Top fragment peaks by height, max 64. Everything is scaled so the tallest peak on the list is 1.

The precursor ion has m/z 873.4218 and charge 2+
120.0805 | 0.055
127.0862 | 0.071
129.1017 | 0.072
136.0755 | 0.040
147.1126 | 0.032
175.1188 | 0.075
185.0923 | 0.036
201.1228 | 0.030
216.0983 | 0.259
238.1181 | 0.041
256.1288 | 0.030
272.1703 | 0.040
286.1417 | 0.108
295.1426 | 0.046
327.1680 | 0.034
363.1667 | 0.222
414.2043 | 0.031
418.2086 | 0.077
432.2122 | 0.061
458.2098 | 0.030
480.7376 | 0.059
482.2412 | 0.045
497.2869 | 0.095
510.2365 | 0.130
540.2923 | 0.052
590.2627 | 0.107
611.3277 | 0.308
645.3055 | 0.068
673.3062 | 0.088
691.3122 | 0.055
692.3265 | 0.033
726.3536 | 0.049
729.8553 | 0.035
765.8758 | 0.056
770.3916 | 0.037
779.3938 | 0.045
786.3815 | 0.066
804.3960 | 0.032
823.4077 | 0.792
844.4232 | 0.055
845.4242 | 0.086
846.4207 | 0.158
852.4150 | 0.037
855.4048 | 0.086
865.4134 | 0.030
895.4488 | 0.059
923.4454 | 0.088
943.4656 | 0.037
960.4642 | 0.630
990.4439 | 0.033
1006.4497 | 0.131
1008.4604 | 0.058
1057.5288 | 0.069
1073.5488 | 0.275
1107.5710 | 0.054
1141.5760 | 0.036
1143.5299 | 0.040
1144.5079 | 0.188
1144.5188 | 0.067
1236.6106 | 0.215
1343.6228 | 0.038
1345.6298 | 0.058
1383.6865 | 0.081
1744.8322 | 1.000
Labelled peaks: y1+ +R 175.1188; y2+ +P 272.1703; y4+ +PQ 497.2869; y5+ +N 611.3277; y6+ +D 726.3536; y7+ +P 823.4077; y8+ +H 960.4642; y8++ 480.7376; y9+ +I 1073.5488; y10+ +Y 1236.6106; y11+ +F 1383.6865; y12++ +F 765.8758; b2+ +SQ 216.0983; b3+ +F 363.1667; b4+ +F 510.2365; b5+ +Y 673.3062; b6+ +I 786.3815; b7+ +H 923.4454; a4+ 482.2412; a5+ 645.3055; a7+ 895.4488; int FF 295.1426; int FFY 458.2098; imm(F) 120.0805; imm(Y) 136.0755
Leading candidate: SQFFYIHPDNPQPR
ID confidence: 0.99
Chemical formula: C81H112N22O22; Calculated mass: 1744.8322 Da; Intensity explained: 54%; Bonds covered: 11 of 13; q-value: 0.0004; Measured neutral mass: 1744.829 Da

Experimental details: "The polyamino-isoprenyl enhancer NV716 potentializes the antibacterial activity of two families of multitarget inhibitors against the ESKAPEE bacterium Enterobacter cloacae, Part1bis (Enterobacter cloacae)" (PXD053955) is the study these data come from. The sample was obtained from Enterobacter cloacae. Sample conditions: strain: ATCC 23355; material: cell lysate; extract: streptavidin enrichment of click-labelled proteins. The proteins had been digested by trypsin. The peptides were measured on Q Exactive Plus. The peak lists were processed by MaxQuant, which moves fragments of known charge to their 1+ m/z.